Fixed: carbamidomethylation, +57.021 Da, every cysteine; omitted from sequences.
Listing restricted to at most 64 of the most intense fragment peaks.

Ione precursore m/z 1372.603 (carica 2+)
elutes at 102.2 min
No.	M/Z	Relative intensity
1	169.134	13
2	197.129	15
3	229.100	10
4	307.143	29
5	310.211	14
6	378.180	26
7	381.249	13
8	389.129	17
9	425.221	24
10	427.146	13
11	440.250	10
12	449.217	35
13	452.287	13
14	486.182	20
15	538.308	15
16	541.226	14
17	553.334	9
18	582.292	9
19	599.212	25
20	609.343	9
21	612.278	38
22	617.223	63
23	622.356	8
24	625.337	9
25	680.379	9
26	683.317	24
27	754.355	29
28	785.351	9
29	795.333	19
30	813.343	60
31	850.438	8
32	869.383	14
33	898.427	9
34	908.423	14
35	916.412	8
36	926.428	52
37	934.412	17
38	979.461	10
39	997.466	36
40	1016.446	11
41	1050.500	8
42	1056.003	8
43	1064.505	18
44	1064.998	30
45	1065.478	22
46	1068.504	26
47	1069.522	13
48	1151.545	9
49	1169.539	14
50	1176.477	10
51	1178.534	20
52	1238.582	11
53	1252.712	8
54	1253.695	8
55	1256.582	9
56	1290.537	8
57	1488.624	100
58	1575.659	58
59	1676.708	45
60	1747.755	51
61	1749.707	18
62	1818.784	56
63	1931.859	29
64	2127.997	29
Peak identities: y2 = 307.143, y3 = 378.180, y4 = 449.217, y5 = 612.278, y6 = 683.317, y7 = 754.355, y8 = 869.383, y9 = 1016.446, y10 = 1176.477, y11 = 1290.537, y13 = 1488.624, y14 = 1575.659, y15 = 1676.708, y16 = 1747.755, y17 = 1818.784, y18 = 1931.859, y20 = 2127.997, y20++ = 1064.505, y22++ = 1178.534, b4 = 389.129, b5 = 486.182, b6 = 617.223, b8 = 813.343, b9 = 926.428, b10 = 997.466, b11 = 1068.504, b12 = 1169.539, b13 = 1256.582, b6-H2O = 599.212, b8-H2O = 795.333, b9-H2O = 908.423, b10-H2O = 979.461, b11-H2O = 1050.500, b12-H2O = 1151.545, b13-H2O = 1238.582, a8 = 785.351, int PV-CO = 169.134, int PV = 197.129, int PM = 229.100, int PVI = 310.211, int PVIA = 381.249, int PMPV = 425.221, int PVIAA = 452.287, int PMPVI = 538.308, int PVIAAT = 553.334, int PMPVIA = 609.343, y20++ isotope = 1064.998
Top hit: N(+0.98)GESPMPVIAATSPTNCFDAAYAACK
Estimated confidence: confident
Also possible: nothing close
Modified residues: deamidation on N1
Calculated mass: 2743.1928 Da
Matched intensity: 86%
Bonds covered: 19 of 25
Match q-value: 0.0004

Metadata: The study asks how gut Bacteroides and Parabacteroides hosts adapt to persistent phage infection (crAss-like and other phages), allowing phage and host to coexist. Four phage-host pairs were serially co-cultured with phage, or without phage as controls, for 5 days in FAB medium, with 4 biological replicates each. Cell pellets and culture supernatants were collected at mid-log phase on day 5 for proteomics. The peptides result from digestion with trypsin. MS/MS on Orbitrap Exploris 480, fragmentation by HCD.